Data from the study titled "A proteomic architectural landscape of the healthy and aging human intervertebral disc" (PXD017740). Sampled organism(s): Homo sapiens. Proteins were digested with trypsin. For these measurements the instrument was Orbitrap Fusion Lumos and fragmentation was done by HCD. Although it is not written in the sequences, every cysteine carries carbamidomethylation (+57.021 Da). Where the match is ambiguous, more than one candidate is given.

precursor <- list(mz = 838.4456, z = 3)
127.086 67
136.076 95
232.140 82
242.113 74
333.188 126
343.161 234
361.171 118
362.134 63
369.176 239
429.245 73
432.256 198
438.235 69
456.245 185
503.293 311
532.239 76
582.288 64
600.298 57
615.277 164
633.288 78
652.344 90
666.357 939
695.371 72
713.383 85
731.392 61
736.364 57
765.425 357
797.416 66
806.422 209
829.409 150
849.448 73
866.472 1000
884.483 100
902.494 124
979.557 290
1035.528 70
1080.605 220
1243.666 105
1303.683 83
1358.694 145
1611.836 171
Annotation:
m/z 136.076: imm. Y
m/z 232.140: y2
m/z 242.113: b3-H2O
m/z 333.188: y3
m/z 343.161: b4-H2O
m/z 361.171: b4
m/z 369.176: int(PGVD)
m/z 429.245: int(SGLK[Carbamyl])
m/z 432.256: y4
m/z 456.245: b5-H2O
m/z 503.293: y5
m/z 532.239: int(PGVDY)
m/z 600.298: b7-H2O
m/z 633.288: int(PGVDYT)
m/z 666.357: y6
m/z 713.383: b8-H2O
m/z 731.392: b8
m/z 765.425: y7
m/z 797.416: y15-H2O++
m/z 806.422: y15++
m/z 849.448: y8-NH3
m/z 866.472: y8
m/z 884.483: b9-H2O
m/z 902.494: b9
m/z 979.557: y9
m/z 1080.605: y10
m/z 1243.666: y11
m/z 1358.694: y12
m/z 1611.836: y15
Sequence: STATISGLK[Carbamyl]PGVDYTITVYAVTGR
Conf.: high
PTMs: carbamylation on K9; Monoisotopic mass: 2512.3173 Da; Explained intensity: 86%; Bonds covered: 14 of 23; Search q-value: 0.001; Residues whose order the peaks leave open: S1-T4, I5-L8, P10-V12, G23-R24